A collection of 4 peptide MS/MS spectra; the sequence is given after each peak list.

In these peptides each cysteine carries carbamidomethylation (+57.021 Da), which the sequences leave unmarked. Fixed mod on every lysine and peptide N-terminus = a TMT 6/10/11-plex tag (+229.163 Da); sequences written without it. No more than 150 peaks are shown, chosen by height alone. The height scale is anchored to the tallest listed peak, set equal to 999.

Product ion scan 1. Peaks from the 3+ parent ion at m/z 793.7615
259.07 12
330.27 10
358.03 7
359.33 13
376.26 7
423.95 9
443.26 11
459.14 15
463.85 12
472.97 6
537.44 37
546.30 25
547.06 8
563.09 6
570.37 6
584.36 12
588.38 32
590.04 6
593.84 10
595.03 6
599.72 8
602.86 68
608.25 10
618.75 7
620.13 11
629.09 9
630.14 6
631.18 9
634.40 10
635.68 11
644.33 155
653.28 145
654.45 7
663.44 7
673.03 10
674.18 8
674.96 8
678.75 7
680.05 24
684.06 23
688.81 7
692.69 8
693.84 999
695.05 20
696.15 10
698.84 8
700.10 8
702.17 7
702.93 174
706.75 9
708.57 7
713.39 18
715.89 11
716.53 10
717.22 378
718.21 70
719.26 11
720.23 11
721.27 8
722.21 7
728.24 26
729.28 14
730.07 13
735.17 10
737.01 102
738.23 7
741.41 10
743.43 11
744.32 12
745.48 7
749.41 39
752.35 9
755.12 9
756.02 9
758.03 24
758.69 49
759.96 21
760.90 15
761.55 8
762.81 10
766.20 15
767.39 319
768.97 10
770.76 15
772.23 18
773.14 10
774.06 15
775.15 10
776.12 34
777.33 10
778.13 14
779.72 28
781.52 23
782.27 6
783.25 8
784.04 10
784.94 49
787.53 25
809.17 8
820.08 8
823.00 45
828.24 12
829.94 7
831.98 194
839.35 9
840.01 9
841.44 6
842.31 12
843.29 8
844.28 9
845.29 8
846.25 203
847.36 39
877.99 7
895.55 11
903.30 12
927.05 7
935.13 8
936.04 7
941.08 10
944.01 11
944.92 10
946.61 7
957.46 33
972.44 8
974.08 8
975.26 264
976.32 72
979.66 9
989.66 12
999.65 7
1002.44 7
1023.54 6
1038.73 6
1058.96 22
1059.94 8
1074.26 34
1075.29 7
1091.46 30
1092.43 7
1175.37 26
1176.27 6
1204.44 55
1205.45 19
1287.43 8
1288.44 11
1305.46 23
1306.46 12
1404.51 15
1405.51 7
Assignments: 546.30: b8²⁺, 588.38: y8²⁺, 602.86: b9²⁺, 644.33: b10-H2O²⁺, 653.28: b10²⁺, 693.84: b11-H2O²⁺, 702.93: b11²⁺, 717.22: y4, 728.24: b5, 729.28: b5 isotope, 767.39: b12²⁺, 823.00: b13-H2O²⁺, 831.98: b13²⁺, 846.25: y5, 847.36: y5 isotope, 975.26: y6, 976.32: y6 isotope, 1058.96: b15²⁺, 1091.46: b8, 1092.43: b8 isotope, 1175.37: y8, 1176.27: y8 isotope, 1204.44: b9, 1205.45: b9 isotope, 1305.46: b10, 1306.46: b10 isotope
Top hit: QGTIVDTFLTVEEPKED, probability 0.99
Chemical formula: C100[13C]8H173N21[15N]2O36 | Calculated monoisotopic mass: 2378.2623 Da | Backbone bonds with an ion: 8 of 16 | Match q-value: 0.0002 | Protein's organism: Mus musculus | Measured neutral mass: 2378.263 Da

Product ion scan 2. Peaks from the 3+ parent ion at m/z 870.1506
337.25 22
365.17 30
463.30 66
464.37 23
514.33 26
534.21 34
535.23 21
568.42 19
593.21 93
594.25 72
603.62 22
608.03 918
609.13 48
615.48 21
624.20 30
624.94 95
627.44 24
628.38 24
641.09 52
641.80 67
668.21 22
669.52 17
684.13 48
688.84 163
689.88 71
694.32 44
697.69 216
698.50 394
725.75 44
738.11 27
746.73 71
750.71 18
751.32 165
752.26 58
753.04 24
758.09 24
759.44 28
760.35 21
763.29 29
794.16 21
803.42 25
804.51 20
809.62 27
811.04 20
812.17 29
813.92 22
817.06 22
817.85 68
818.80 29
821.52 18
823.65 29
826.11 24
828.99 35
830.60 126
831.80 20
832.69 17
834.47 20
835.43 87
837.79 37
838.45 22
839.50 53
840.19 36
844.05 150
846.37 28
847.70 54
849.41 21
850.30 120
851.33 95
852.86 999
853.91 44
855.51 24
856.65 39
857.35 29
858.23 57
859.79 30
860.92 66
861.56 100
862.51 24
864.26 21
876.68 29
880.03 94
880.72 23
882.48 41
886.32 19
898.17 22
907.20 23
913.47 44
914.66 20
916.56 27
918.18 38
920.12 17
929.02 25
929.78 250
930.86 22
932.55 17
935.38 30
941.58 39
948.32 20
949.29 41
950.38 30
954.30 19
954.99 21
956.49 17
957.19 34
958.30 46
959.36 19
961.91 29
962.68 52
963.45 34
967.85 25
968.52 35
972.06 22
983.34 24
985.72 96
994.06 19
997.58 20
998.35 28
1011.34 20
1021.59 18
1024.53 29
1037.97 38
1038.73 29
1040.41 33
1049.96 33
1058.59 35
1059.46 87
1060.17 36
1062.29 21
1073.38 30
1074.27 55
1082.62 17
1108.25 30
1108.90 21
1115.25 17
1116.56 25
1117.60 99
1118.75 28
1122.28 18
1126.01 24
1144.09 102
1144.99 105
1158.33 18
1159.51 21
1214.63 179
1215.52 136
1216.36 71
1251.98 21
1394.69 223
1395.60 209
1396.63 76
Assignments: 463.30: y2, 464.37: y2 isotope, 534.21: y3, 608.03: y10²⁺, 688.84: b10-H2O²⁺, 694.32: y4, 697.69: b10²⁺, 751.32: y5, 752.26: y5 isotope, 830.60: b13²⁺, 846.37: b5, 850.30: y6, 880.03: b14²⁺, 929.78: b15²⁺ or y16-H2O²⁺, 1059.46: y18-H2O²⁺, 1117.60: y9, 1118.75: y9 isotope, 1214.63: y10, 1215.52: y10 isotope, 1394.69: b10, 1395.60: b10 isotope
Top hit: SRPYLFSNSLPPAVVGCASK, probability 0.99
Chemical formula: C112[13C]8H192N28[15N]2O32S | Calculated monoisotopic mass: 2607.4249 Da | Backbone bonds with an ion: 9 of 19 | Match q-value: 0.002 | Protein's organism: Mus musculus | Measured neutral mass: 2607.430 Da

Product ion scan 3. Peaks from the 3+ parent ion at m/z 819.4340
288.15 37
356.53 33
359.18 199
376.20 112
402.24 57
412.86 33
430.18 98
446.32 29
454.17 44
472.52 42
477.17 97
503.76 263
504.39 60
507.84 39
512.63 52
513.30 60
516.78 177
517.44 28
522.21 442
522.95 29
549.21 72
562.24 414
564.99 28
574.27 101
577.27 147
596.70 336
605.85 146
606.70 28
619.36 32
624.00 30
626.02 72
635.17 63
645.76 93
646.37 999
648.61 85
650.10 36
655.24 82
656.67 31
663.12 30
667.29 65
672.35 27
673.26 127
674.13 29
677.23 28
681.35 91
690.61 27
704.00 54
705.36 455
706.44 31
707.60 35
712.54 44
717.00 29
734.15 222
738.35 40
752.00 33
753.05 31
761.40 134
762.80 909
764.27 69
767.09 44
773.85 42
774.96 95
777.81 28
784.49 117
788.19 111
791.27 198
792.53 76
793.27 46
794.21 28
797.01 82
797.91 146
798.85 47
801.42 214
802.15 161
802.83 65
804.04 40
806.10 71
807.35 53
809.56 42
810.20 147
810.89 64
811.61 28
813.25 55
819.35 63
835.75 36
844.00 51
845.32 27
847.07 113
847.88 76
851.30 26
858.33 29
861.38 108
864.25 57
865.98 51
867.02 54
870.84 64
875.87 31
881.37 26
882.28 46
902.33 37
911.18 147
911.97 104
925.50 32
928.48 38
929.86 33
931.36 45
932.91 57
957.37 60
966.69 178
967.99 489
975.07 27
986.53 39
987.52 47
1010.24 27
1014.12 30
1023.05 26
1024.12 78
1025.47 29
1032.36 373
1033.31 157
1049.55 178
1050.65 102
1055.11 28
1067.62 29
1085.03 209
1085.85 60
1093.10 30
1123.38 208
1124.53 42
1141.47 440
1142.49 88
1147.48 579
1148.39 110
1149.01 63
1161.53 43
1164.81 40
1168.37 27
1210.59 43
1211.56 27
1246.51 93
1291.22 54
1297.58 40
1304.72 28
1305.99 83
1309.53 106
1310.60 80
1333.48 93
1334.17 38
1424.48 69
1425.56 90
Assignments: 288.15: y2, 359.18: y3, 516.78: y10²⁺, 522.21: y4, 562.24: b9²⁺, 574.27: b4 or y11²⁺, 646.37: b11-H2O²⁺, 655.24: b11²⁺ or b5-H2O, 673.26: b5, 674.13: b5 isotope, 761.40: b13²⁺, 797.01: b14²⁺, 861.38: b7, 967.99: b18²⁺, 1032.36: y10, 1033.31: y10 isotope, 1049.55: b19²⁺, 1085.03: b20²⁺, 1123.38: b9, 1124.53: b9 isotope, 1141.47: b21²⁺, 1147.48: y11, 1148.39: y11 isotope, 1210.59: b10, 1211.56: b10 isotope, 1246.51: y12, 1309.53: b11, 1310.60: b11 isotope, 1333.48: y13
Top hit: SGEAVSTYVSVDPATGAIYALR, probability 0.99
Chemical formula: C106[13C]4H175N26[15N]O36 | Calculated monoisotopic mass: 2455.2798 Da | Backbone bonds with an ion: 12 of 21 | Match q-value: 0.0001 | Protein's organism: Mus musculus | Measured neutral mass: 2455.280 Da

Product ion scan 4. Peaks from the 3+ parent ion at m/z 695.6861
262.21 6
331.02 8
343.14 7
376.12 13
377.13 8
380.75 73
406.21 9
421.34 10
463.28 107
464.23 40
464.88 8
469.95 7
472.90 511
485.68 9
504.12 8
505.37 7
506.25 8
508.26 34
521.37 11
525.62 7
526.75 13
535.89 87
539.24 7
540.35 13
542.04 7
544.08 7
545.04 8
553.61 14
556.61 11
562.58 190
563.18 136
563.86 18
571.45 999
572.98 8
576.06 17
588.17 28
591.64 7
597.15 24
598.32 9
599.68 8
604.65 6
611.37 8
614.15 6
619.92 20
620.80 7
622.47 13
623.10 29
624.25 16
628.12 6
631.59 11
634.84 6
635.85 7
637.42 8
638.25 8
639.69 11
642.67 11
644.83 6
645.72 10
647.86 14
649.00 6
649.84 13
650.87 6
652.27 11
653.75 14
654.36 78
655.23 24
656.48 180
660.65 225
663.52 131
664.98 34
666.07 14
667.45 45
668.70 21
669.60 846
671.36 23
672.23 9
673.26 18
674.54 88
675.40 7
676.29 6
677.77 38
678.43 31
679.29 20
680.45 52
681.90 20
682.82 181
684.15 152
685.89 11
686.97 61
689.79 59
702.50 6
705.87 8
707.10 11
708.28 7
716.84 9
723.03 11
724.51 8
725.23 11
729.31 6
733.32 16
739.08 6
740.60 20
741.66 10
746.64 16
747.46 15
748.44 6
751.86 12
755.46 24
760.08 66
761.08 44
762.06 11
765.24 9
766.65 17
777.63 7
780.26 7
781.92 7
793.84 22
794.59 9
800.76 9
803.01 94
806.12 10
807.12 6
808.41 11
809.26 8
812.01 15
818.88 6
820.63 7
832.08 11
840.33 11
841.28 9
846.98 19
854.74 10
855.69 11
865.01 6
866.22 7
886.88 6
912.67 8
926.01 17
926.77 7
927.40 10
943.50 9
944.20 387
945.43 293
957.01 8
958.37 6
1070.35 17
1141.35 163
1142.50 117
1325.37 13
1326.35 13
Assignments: 380.75: y8²⁺, 463.28: y5, 464.23: y5 isotope, 472.90: y10²⁺, 508.26: y11²⁺, 535.89: b7²⁺, 571.45: b8²⁺, 654.36: b10-H2O²⁺, 663.52: b10²⁺, 689.79: precursor-H2O³⁺, 755.46: b12²⁺, 760.08: y8, 803.01: b13-H2O²⁺, 944.20: y10, 1141.35: b8, 1142.50: b8 isotope
Top hit: IYSFTDNAPSPSIGGSSR, probability 0.99
Chemical formula: C88[13C]4H142N23[15N]O31 | Calculated monoisotopic mass: 2084.0377 Da | Backbone bonds with an ion: 5 of 17 | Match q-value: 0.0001 | Measured neutral mass: 2084.036 Da

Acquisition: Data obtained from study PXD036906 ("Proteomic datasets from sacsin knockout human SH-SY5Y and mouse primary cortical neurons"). Organism of origin: Mus musculus. Protein digestion was performed with trypsin. Ions fragmented via CID. Fragment m/z values are accurate only to about 0.5.